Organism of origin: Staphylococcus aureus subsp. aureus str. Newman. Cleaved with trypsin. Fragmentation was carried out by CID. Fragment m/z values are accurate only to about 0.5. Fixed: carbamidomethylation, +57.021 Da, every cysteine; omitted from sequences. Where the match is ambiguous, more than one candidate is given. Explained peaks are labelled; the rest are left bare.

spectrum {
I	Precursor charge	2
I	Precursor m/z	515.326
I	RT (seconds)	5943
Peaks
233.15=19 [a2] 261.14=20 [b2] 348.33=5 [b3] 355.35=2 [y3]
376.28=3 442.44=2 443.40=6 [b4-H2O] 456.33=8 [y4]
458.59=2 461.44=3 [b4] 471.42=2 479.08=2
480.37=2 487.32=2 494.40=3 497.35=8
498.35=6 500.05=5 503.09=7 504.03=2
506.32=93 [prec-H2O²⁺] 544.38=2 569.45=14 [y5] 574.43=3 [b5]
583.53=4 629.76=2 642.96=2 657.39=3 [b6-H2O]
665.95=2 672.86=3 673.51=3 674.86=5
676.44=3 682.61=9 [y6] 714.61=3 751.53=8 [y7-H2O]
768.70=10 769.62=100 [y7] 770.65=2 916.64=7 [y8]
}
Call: IFSIITLSK[+8.0142]
Certainty: 99%
Theoretical neutral mass: 1028.6361 Da
Intensity explained: 77%
Cleavages seen: 6 of 8
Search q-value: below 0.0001
Protein: Putative cysteine ligase BshC (bshC, A6QG77)
Position in protein: 104-112
Protein's organism: Staphylococcus aureus